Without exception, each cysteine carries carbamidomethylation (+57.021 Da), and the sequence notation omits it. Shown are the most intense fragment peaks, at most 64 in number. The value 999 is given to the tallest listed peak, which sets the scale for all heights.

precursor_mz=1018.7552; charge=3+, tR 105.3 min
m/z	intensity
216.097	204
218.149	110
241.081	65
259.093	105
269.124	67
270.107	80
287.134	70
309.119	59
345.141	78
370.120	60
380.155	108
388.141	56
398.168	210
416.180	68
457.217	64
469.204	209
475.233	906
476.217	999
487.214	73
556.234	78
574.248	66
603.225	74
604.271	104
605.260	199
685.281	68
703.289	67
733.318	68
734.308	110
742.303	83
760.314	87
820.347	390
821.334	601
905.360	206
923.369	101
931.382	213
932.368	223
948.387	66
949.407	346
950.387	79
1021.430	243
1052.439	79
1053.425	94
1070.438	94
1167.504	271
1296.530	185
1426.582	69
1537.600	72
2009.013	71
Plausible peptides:
1. EGTQASEGYFSQSQEEEFAQ[Deamidated]SEEPCAK [55%]
Observed mass: 3053.244 Da
Fragment annotation:
216.097	204	internal SQ
218.149	110	y2
241.081	65	internal EE-H2O
259.093	105	internal EE
269.124	67	internal GTQ-H2O
270.107	80	b3-H2O
287.134	70	internal GTQ
309.119	59	unassigned
345.141	78	internal SQE
370.120	60	unassigned
380.155	108	unassigned
388.141	56	unassigned
398.168	210	b4-H2O
416.180	68	b4
457.217	64	unassigned
469.204	209	b5-H2O
475.233	906	y4
476.217	999	unassigned
487.214	73	b5
556.234	78	b6-H2O
574.248	66	b6
603.225	74	unassigned
604.271	104	y5
605.260	199	unassigned
685.281	68	b7-H2O
703.289	67	b7
733.318	68	y6
734.308	110	unassigned
742.303	83	b8-H2O
760.314	87	b8
820.347	390	y7
821.334	601	unassigned
905.360	206	b9-H2O
923.369	101	b9
931.382	213	y8-H2O
932.368	223	y8-NH3
948.387	66	unassigned
949.407	346	y8
950.387	79	unassigned
1021.430	243	unassigned
1052.439	79	b10-H2O
1053.425	94	b10-NH3
1070.438	94	b10
1167.504	271	y10
1296.530	185	y11
1426.582	69	unassigned
1537.600	72	y13-NH3
2009.013	71	unassigned

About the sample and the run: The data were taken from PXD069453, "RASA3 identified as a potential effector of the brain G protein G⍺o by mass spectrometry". This one is from Mus musculus. Recorded for this sample: material: whole brain lysate immunoprecipitate; treatment: anti-Gαo IP, GDP; dose: 100 µM nucleotide; extract: gel plug in-gel tryptic digest. Peptides were produced with trypsin as the protease. Note that the instrument was Q Exactive Plus.